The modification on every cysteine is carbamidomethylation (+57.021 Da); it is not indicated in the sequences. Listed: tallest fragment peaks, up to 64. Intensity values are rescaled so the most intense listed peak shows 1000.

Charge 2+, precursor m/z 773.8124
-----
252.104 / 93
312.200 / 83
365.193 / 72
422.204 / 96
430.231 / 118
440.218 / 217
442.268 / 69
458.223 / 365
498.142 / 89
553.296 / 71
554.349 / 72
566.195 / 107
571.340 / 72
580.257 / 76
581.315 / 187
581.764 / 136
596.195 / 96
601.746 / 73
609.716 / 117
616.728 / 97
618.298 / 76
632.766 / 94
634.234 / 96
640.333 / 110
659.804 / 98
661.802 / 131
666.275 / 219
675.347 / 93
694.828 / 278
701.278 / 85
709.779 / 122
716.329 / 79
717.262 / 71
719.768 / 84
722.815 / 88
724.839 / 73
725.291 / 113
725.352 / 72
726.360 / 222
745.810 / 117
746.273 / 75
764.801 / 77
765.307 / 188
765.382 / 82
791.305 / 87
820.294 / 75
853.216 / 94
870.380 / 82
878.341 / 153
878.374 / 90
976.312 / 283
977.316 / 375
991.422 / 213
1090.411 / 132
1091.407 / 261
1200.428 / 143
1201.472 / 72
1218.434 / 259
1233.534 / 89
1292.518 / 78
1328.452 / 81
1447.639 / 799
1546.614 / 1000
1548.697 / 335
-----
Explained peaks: b4 at 442.27, b5-H2O at 553.30, y8^2+ at 609.72, y9^2+ at 666.28, precursor-H2O^2+ at 764.80, precursor-NH3^2+ at 765.31, y6-H3PO4 at 878.34, y6 at 976.31, y8-H2O at 1200.43, y8 at 1218.43, y9-H3PO4 at 1233.53, precursor at 1546.61
Possible identities:
1. SQLLEHMY(ph)T(ph)HK [90%]
Modifications: phosphorylation on Y8 and phosphorylation on T9
Chemical formula: C61H97N17O24P2S
Monoisotopic mass: 1545.6088 Da
Mass error: +0.9 ppm
Intensity explained: 27%
Bonds covered: 4 of 10
Protein match: Zinc finger and BTB domain-containing protein 25 (ZBTB25, P24278)
Protein positions: 362-372
Protein's organism: Homo sapiens
Neutral mass: 1545.610 Da
Residues whose order the peaks leave open: S1-Q2, H6-K11

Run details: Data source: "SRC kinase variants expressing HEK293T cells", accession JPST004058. The sample was sourced from Homo sapiens. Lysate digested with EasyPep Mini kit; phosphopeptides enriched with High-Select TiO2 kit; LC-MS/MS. The sample: strain: HEK293T; material: cell lysate; extract: TiO2 phosphopeptide enrichment. Protein digestion was performed with trypsin.